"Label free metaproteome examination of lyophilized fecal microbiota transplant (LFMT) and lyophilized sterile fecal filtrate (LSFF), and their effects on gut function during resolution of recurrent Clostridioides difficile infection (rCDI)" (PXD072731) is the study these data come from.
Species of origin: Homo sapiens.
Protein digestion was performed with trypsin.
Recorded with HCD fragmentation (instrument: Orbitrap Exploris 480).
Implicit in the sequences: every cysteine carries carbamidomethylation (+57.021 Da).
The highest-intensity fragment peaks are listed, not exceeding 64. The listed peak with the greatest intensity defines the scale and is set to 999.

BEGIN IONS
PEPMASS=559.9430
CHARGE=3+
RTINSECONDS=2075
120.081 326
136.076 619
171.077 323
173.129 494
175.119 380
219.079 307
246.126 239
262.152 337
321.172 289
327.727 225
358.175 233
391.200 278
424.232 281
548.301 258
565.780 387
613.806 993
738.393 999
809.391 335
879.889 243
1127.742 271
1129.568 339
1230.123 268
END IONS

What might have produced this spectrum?
SLNHPPYMPHLESR
Confidence: 0.99

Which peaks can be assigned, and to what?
{"immonium Y": 136.076, "a2": 173.129, "y1": 175.119, "y2": 262.152, "y5^2+": 321.172, "int. PPY": 358.175, "y3": 391.200, "y10^2+": 613.806, "y6": 738.393, "b7": 809.391, "y9": 1129.568}